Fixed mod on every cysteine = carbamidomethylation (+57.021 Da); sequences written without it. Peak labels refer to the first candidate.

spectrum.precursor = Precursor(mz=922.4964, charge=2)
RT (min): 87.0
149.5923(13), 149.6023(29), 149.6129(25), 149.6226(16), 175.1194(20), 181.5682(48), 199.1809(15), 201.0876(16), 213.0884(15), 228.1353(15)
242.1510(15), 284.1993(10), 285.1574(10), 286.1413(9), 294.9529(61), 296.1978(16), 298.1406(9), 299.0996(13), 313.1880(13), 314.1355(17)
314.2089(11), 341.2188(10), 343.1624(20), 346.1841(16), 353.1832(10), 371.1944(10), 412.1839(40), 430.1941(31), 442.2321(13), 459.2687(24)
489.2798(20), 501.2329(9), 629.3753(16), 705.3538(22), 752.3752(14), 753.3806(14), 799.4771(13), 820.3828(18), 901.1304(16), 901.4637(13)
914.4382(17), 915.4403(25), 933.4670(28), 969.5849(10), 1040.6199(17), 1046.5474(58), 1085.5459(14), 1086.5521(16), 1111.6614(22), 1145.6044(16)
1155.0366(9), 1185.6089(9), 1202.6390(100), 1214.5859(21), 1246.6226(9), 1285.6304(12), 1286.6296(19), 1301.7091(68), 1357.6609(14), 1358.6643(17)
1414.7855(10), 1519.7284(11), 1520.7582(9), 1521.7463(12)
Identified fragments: 175.1194 y1, 228.1353 b2, 343.1624 b3, 412.1839 b4-H2O, 430.1941 b4, 489.2798 y4, 705.3538 y6, 820.3828 y7, 933.4670 y8, 1046.5474 y9, 1185.6089 y11-NH3, 1202.6390 y11, 1301.7091 y12, 1414.7855 y13
Top candidate: INDSIVGVLLDTDNLSR, 0.99
Formula: C78H134N22O29; Error: +5.2 ppm; Bonds covered: 11 of 16; Protein match: Elongator complex protein 1 (IKI3, Q06706); Protein positions: 536-552; Peptide ends: one end was not made by the enzyme

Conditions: The sample was sourced from Saccharomyces cerevisiae. Conditions of this sample: material: cells; medium: medium lacking leucine and uracil. Enzyme used for proteolysis: trypsin. Fragmentation was carried out by HCD, with Orbitrap Eclipse as the instrument.